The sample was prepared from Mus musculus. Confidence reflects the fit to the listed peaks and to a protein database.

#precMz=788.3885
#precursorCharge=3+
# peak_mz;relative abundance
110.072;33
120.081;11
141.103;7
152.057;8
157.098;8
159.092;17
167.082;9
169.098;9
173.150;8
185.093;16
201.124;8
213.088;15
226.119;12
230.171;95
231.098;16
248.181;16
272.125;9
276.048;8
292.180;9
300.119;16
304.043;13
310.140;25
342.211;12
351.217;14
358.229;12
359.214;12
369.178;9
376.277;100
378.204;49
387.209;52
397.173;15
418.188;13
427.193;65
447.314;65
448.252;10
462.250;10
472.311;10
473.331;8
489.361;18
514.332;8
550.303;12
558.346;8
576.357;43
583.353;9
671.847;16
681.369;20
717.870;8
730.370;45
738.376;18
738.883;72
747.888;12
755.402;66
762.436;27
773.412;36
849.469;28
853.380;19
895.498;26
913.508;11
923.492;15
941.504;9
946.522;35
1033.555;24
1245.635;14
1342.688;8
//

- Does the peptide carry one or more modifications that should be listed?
  The answer is yes: a TMT 6/10/11-plex tag on the N-terminus, phosphorylation on S3 and a TMT 6/10/11-plex tag on K17.

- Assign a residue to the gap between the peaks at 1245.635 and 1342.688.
  With a residue mass of 97.053, proline (P) matches the gap of 97.053.

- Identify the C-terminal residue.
  K (lysine).

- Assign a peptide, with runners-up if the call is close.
  1. (tmt)-QRS(ph)GDPAPPDSPSWEAK(tmt): 99%

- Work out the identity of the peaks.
  m/z 376.28: y1
m/z 447.31: y2
m/z 576.36: y3
m/z 762.44: y4
m/z 849.47: y5
m/z 946.52: y6
m/z 1033.56: y7
m/z 1245.64: y9
m/z 1342.69: y10
m/z 671.85: y10++
m/z 358.23: b1
m/z 514.33: b2
m/z 853.38: b5
m/z 427.19: b5++
m/z 558.35: y3-H2O
m/z 583.35: b3-H3PO4
m/z 292.18: b3-H3PO4++
m/z 755.40: b5-H3PO4
m/z 378.20: b5-H3PO4++
m/z 418.19: b5-H2O++
m/z 923.49: b7-H3PO4
m/z 462.25: b7-H3PO4++
m/z 141.10: int. PA-CO
m/z 157.10: int. SP-CO
m/z 167.08: int. SP-H2O
m/z 169.10: int. PA
m/z 185.09: int. SP
m/z 213.09: int. DP
m/z 272.13: int. SPS
m/z 300.12: int. PDS
m/z 310.14: int. PPD
m/z 397.17: int. PPDS
m/z 159.09: imm(W)
m/z 230.17: cleaved tag

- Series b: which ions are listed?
  b1, b2 and b5.

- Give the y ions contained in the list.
  y1, y2, y3, y4, y5, y6, y7, y9 and y10.